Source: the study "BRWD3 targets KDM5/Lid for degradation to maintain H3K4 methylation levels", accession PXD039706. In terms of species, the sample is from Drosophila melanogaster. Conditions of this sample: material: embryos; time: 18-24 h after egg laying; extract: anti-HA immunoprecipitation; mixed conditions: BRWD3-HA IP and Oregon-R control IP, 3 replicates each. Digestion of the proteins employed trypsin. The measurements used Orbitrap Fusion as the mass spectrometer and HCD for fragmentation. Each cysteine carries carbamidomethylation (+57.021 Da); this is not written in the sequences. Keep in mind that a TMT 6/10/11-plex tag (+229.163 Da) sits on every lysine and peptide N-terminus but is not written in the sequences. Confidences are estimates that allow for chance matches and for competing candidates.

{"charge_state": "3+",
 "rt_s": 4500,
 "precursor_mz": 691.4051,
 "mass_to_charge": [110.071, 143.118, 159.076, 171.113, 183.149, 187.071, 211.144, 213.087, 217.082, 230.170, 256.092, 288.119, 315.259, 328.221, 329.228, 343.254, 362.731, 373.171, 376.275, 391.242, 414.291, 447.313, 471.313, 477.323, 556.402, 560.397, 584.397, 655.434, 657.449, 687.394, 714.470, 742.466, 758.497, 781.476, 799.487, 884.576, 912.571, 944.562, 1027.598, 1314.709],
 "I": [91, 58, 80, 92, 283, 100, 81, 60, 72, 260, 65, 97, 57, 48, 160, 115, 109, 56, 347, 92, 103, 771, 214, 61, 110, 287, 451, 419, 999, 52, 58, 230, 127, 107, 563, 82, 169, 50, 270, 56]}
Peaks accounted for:
mz,ion
376.28,y1
447.31,y2
560.40,y3
657.45,y4
329.23,y4++
758.50,y5
944.56,y7
343.25,b1
414.29,b2
471.31,b3
584.40,b4
655.43,b5
742.47,b6
799.49,b7
912.57,b8
1027.60,b9
1314.71,b12
781.48,b7-H2O
315.26,a1
556.40,a4
714.47,a6
884.58,a8
143.12,internal-GL-CO
159.08,internal-AS
171.11,internal-GL
183.15,internal-PI-CO
187.07,internal-GE
211.14,internal-PI
217.08,internal-DT
288.12,internal-TGE
373.17,internal-SGLD
230.17,intact tag
Match: IAGLASGLDTGETPIAK
Confidence: confident
Mods: only the fixed ones; Molecular formula: C86[13C]8H160N20[15N]2O29; Theoretical neutral mass: 2071.1931 Da; Error: +0.2 ppm; Explained intensity: 92%; Cleavages seen: 15 of 16; Observed mass: 2071.193 Da; Order not fixed by the main ion series: G11-E12